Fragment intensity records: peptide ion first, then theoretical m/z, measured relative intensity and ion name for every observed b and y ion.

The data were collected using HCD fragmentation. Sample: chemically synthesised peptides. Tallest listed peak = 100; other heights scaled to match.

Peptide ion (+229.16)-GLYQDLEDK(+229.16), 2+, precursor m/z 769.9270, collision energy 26
376.2757;100 (y_1)
400.2757;17 (b_2)
491.3027;17 (y_2)
563.3391;17 (b_3)
733.4293;50 (y_4)
806.4246;67 (b_5)
1163.5781;50 (b_8)

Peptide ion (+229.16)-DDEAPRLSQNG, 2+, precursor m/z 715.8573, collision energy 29
190.0822;11 (y_2)
318.1408;5 (y_3)
345.1971;40 (b_1)
405.1729;5 (y_4)
457.2325;21 (b_6^2)
460.2241;100 (b_2)
513.7745;7 (b_7^2)
518.2569;4 (y_5)
557.2905;9 (b_8^2)
589.2667;43 (b_3)
621.3198;15 (b_9^2)
660.3038;56 (b_4)
678.3412;35 (b_10^2)
771.4108;23 (y_7)
842.4479;34 (y_8)
971.4905;56 (y_9)
1086.5175;26 (y_10)

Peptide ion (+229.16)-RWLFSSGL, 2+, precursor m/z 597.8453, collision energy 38
132.1019;70 (y_1)
189.1234;100 (y_2)
276.1554;33 (y_3)
363.1874;12 (y_4)
386.2713;40 (b_1)
416.7552;38 (b_4^2)
460.2712;48 (b_5^2)
503.7872;42 (b_6^2)
510.2558;4 (y_5)
532.2980;61 (b_7^2)
572.3506;12 (b_2)
685.4347;20 (b_3)
809.4192;2 (y_7)
832.5031;16 (b_4)
919.5352;10 (b_5)
1006.5671;6 (b_6)
1063.5886;8 (b_7)